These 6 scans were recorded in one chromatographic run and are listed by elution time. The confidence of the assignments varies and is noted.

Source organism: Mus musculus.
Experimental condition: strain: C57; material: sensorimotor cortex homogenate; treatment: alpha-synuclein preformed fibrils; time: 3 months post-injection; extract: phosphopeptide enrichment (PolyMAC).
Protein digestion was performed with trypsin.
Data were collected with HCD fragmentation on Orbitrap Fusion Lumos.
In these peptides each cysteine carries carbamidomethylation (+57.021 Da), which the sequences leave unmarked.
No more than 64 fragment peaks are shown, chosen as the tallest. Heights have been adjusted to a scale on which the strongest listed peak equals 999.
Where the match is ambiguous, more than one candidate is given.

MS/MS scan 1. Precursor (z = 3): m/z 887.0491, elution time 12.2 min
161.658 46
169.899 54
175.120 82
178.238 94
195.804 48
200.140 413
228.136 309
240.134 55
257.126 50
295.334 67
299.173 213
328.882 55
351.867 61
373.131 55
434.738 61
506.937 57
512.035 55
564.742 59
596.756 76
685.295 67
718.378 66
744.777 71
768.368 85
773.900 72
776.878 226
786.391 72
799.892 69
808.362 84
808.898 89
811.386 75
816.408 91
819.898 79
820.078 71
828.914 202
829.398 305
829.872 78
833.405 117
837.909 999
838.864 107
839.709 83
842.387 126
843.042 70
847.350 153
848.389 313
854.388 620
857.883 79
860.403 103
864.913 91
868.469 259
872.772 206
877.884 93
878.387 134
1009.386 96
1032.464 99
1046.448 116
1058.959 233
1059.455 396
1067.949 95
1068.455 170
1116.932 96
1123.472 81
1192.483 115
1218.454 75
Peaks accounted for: prec-98^3 at 854.388; a2 at 200.140; b2 at 228.136; b3 at 299.173; y20-98^2 M+1 at 1068.455; b16-18^2 at 847.350; y7 at 833.405; y20-98^2 at 1067.949; y10^2 at 596.756; y12^2 at 744.777; y6 at 718.378
Peptide candidates:
* NLAKPGVTSTSDS[Phospho]EDEDDQEGEKK	low, 60%
* NLAKPGVTSTS[Phospho]DSEDEDDQEGEKK	very low, 15%
* NLAKPGVTST[Phospho]SDSEDEDDQEGEKK	very low, 5%
* another sequence or form	very low, 20%

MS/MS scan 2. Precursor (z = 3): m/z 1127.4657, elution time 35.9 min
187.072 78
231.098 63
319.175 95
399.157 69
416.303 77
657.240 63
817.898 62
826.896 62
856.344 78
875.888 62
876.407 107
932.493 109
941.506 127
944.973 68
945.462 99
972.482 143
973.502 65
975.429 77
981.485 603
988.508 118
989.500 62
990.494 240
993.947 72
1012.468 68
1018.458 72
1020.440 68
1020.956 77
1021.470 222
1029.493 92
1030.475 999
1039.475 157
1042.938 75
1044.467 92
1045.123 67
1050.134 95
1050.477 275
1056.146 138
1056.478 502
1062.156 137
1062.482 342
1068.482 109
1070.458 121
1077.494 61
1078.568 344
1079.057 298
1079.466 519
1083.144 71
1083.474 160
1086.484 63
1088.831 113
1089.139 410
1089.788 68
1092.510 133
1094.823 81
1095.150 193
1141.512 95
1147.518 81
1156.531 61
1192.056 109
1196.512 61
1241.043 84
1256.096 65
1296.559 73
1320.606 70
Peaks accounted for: y9-98 at 988.508; y9-18 at 1068.482; b8-18 at 856.344; y3 at 416.303; y17^2 at 1042.938; y17-98^2 at 993.947; b4-18 at 399.157; y9 at 1086.484; b2 at 231.098; b6-18 at 657.240; y15-98^2 at 875.888
Peptide candidates:
* ETEGEEQAQYMHVGS[Phospho]CQHLSSS[Phospho]AEELRK	very low, 25%
* ETEGEEQAQYMHVGS[Phospho]CQHLSS[Phospho]SAEELRK	very low, 15%
* ETEGEEQAQYMHVGS[Phospho]CQHLS[Phospho]SSAEELRK	very low, 15%
* another sequence or form	low, 45%

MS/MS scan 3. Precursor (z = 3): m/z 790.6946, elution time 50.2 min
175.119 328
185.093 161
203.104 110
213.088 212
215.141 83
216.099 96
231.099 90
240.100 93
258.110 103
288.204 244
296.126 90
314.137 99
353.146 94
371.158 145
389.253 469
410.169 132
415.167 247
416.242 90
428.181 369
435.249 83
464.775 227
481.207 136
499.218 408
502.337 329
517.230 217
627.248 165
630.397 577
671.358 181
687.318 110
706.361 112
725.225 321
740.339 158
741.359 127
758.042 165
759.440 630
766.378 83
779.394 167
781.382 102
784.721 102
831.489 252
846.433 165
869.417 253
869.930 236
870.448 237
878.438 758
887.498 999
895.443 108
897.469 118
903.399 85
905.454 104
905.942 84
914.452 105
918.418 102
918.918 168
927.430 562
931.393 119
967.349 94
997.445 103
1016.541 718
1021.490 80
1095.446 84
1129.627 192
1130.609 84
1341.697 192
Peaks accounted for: y7 at 887.498; y15-98^2 at 878.438; y8 at 1016.541; y6 at 759.440; y5 at 630.397; y15^2 at 927.430; y3 at 389.253; b6-18 at 499.218; b5-18 at 428.181; y4 at 502.337; y1 at 175.119; internal PTM[Oxidation]S[Phospho]PD at 725.225; y2 at 288.204; b6 at 517.230; b2-18 at 213.088; y11 at 1341.697; y9 at 1129.627; y11^2 at 671.358; y15-17^2 at 918.918; y13-98^2 at 779.394; b4-18 at 371.158; b10-98 at 931.393; a2 at 203.104; internal EQ at 258.110; y15-18^2 at 918.418; b3-18 at 314.137; internal TGG at 216.099; internal EQ-18 at 240.100; b2 at 231.099; y7-18^2 at 435.249; internal LT at 215.141
Peptide candidates:
* ETTGGAPTM[Oxidation]S[Phospho]PDLEQEQLTIR	fairly high, 95%

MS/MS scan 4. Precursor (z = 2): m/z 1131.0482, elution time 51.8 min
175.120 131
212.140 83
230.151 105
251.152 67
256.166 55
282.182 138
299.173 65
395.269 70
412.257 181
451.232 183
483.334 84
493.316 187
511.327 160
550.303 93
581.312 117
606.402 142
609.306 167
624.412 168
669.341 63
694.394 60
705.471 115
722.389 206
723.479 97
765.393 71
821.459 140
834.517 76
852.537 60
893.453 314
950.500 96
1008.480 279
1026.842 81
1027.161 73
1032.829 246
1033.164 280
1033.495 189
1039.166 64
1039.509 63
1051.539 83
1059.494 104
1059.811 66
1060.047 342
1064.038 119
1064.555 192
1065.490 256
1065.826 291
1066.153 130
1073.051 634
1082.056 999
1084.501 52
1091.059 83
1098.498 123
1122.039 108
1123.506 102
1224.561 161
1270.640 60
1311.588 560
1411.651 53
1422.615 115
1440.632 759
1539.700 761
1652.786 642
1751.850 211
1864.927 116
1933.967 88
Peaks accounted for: prec-98^2 at 1082.056; y13 at 1539.700; y12 at 1440.632; y14 at 1652.786; y11 at 1311.588; y7 at 893.453; y8 at 1008.480; y15 at 1751.850; b6 at 722.389; y3 at 451.232; b4-98 at 412.257; b6-98 at 624.412; b5 at 609.306; y10 at 1224.561; b5-98 at 511.327; b7 at 821.459; y1 at 175.120; a5 at 581.312; y16 at 1864.927; y12-18 at 1422.615; prec-18^2 at 1122.039; b2 at 230.151; y9 at 1123.506; b7-98 at 723.479; b8 at 950.500; y4 at 550.303; y17-98 at 1933.967; b2-18 at 212.140; y6 at 765.393; b3-98 at 299.173; a6 at 694.394
Peptide candidates:
* KTS[Phospho]LVIVESTDDQSQVFER	fairly high, 95%

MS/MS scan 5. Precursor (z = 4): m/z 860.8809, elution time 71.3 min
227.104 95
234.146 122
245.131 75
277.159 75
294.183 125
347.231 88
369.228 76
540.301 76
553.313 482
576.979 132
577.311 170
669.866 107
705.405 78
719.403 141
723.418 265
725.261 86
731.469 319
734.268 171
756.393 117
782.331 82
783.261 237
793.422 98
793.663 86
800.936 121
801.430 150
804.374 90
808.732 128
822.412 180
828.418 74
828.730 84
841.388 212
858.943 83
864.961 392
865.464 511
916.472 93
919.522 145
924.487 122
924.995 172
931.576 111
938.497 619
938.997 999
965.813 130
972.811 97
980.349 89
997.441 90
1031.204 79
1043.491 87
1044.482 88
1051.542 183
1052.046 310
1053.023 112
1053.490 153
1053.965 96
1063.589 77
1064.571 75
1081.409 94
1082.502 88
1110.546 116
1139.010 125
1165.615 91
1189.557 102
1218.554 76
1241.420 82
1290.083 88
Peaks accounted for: b15^2 M+1 at 938.997; b15^2 at 938.497; b14^2 M+1 at 865.464; b14^2 at 864.961; b17^2 M+1 at 1052.046; y12^2 at 783.261; b17^2 at 1051.542; y12-98^2 at 734.268; b14^3 M+1 at 577.311; b12^2 at 719.403; b14^3 at 576.979; y2 at 294.183; b13^2 at 800.936; b6 at 756.393; b11^2 at 669.866; y9-98 at 1081.409; y10-98 at 1241.420; y6 at 782.331; y2-17 at 277.159
Peptide candidates:
* IREEIDKFGIHVYQFPECDS[Phospho]DEDEDFK	fairly high, 90%
Probably co-isolated: KEAESCDCLQGFQLTHSLGGGTGSGMGTLLISK [z=4] - y2 at 234.146; y3 at 347.231; y7 at 731.469; b8 at 980.349; y11 at 1063.589

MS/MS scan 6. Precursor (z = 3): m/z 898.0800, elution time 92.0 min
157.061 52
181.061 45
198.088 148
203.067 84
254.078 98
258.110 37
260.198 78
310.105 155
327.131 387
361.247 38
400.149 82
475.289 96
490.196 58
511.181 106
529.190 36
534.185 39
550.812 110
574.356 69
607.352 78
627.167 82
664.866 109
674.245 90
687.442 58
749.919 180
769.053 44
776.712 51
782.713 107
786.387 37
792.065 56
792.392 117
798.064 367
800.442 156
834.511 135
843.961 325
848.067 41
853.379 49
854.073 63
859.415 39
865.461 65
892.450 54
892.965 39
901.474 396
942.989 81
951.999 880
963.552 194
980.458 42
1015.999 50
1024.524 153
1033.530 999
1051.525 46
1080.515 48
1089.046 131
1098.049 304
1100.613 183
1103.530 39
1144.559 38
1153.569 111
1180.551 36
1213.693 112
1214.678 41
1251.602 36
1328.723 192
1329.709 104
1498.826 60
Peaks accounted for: y18^2 at 1033.530; y17^2 at 951.999; y16^2 at 901.474; y15^2 at 843.961; y19^2 at 1098.049; y8 at 963.552; y11 at 1328.723; y9 at 1100.613; y13^2 at 749.919; y14^2 at 800.442; y18-18^2 at 1024.524; y7 at 834.511; y19-18^2 at 1089.046; y10 at 1213.693; y20-17^2 at 1153.569; y9^2 at 550.812; y11^2 at 664.866; y4 at 475.289; b2 at 203.067; b4-98 at 400.149; b5 at 627.167; y17-18^2 at 942.989; y10^2 at 607.352; y2 at 260.198; y5 at 574.356; y13 at 1498.826; y6 at 687.442; y16-17^2 at 892.965; y3 at 361.247; internal QE at 258.110; b5-98 at 529.190
Peptide candidates:
* DSS[Phospho]QEYTDSTGIDLHEFLVNTLK	fairly high, 90%
* DS[Phospho]SQEYTDSTGIDLHEFLVNTLK	very low, 10%